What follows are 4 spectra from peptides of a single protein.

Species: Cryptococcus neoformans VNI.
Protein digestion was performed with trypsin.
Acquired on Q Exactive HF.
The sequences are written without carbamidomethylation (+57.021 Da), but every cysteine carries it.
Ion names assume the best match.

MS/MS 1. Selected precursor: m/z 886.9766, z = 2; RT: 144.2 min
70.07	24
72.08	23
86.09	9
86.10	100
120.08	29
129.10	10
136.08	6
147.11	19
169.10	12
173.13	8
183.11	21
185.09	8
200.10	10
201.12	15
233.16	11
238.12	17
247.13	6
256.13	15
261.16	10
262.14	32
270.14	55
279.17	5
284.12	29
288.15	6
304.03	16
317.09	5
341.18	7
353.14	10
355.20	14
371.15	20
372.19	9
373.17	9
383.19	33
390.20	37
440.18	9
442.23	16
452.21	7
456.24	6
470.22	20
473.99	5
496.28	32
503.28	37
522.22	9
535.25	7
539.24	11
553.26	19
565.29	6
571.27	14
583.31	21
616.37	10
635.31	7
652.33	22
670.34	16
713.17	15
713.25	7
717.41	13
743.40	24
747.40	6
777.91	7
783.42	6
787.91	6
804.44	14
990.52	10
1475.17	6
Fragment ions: y(1) +K at 147.11; y(2) +D at 262.14; y(3) +Q at 390.20; y(4) +L at 503.28; y(5) +L at 616.37; y(6) +T at 717.41; y(7) +S at 804.44; y(8) +W at 990.52; y(13)(2+) at 743.40; b(2) +LS at 201.12; b(3) +S at 288.15; b(5) +PA at 456.24; b(6) +D at 571.27; b(7) +V at 670.34; b(8) +I at 783.42; y(1)-18 at 129.10; y(3)-18 at 372.19; y(3)-17 at 373.17; y(14)-18(2+) at 777.91; b(2)-18 at 183.11; b(3)-18 at 270.14; b(6)-18 at 553.26; b(7)-18 at 652.33; a(2) at 173.13; internal-PA at 169.10; internal-SP at 185.09; internal-SPA-18 at 238.12; internal-SPA at 256.13; internal-PAD at 284.12; internal-SPAD at 371.15; internal-PADV at 383.19; internal-PADVI at 496.28; Imm-P at 70.07; Imm-V at 72.08; Imm-L/I at 86.10
Possible peptides:
* LSSPADVIWSTLLQDK, 0.99

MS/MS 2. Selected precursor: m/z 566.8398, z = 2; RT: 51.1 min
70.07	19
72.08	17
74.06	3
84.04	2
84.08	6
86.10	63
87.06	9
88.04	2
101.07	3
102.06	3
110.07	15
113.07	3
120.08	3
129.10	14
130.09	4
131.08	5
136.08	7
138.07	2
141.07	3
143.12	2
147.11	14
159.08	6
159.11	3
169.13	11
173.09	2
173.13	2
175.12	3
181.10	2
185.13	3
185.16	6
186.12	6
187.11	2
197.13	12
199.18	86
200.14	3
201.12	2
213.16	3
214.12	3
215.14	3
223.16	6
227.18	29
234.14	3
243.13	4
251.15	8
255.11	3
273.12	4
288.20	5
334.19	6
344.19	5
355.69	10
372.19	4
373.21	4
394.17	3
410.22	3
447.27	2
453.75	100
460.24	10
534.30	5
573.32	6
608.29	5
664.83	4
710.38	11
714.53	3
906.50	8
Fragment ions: y(1) +K at 147.11; y(3) +PE at 373.21; y(4) +S at 460.24; y(5) +L at 573.32; y(6) +H at 710.38; y(6)(2+) at 355.69; y(8) +PV at 906.50; y(8)(2+) at 453.75; b(2) +LI at 227.18; y(1)-18 at 129.10; y(1)-17 at 130.09; a(2) at 199.18; internal-PV-28 at 169.13; internal-LS-28 at 173.13; internal-PV at 197.13; internal-LS at 201.12; internal-HL-28 at 223.16; internal-HL at 251.15; internal-PVH at 334.19; internal-IPVH at 447.27; internal-PVHLS at 534.30; Imm-P at 70.07; Imm-V at 72.08; Imm-E-18 at 84.04; Imm-K-17 at 84.08; Imm-L/I at 86.10; Imm-E at 102.06; Imm-H at 110.07
Possible peptides:
* LIPVHLSPEK, 0.99

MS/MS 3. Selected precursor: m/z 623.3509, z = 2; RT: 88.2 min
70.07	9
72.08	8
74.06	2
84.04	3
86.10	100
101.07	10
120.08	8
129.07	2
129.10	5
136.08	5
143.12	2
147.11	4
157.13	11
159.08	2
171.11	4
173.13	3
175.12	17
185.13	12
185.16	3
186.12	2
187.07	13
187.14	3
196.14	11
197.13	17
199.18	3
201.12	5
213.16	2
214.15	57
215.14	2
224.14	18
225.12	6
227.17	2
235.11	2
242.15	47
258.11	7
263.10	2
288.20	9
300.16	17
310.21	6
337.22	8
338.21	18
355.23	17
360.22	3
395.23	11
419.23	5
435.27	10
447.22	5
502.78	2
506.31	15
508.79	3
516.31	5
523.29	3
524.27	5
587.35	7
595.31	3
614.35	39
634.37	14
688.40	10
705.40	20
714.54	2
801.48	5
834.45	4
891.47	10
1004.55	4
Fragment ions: y(1) +R at 175.12; y(2) +I at 288.20; y(3) +F at 435.27; y(4) +A at 506.31; y(5) +Q at 634.37; y(6) +A at 705.40; y(7) +E at 834.45; y(8) +G at 891.47; y(9) +L at 1004.55; y(9)(2+) at 502.78; b(2) +QL at 242.15; b(3) +L at 355.23; b(2)-18 at 224.14; b(2)-17 at 225.12; b(3)-18 at 337.22; b(3)-17 at 338.21; b(4)-17 at 395.23; b(5)-18 at 523.29; b(5)-17 at 524.27; b(6)-17 at 595.31; a(1) at 101.07; a(2) at 214.15; precursor-18(2+) at 614.35; internal-LG-28 at 143.12; internal-GE-28 at 159.08; internal-LG at 171.11; internal-GE at 187.07; internal-LL-28 at 199.18; internal-LL at 227.17; internal-GEA at 258.11; internal-LGE at 300.16; Imm-E-18 at 84.04; Imm-L/I at 86.10; Imm-F at 120.08
Possible peptides:
* QLLGEAQAFIR, 0.99

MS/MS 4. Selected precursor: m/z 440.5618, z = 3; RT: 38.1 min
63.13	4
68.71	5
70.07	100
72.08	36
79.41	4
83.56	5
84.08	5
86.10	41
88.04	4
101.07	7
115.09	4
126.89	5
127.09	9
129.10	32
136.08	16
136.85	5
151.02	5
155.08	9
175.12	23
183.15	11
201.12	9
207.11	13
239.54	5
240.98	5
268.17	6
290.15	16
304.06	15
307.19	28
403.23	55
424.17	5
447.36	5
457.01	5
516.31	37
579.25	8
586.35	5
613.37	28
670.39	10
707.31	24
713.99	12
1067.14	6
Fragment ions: y(1) +R at 175.12; y(2) +D at 290.15; y(3) +I at 403.23; y(4) +L at 516.31; y(5) +P at 613.37; y(5)(2+) at 307.19; y(6) +G at 670.39; b(6) at 579.25; b(8) +AG at 707.31; b(2)-18 at 155.08; internal-GPL at 268.17; Imm-P at 70.07; Imm-L/I at 86.10; Imm-D at 88.04
Possible peptides:
* ATHGPDAGPLIDR, 0.99

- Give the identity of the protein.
  Aminotransferase class I/classII large domain-containing protein (CNAG_01865, J9VXD3).

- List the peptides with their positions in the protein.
  ATHGPDAGPLIDR (122-134), LIPVHLSPEK (265-274), LSSPADVIWSTLLQDK (417-432), QLLGEAQAFIR (444-454).

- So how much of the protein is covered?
  Sequence coverage is 9% (50 of 546 residues).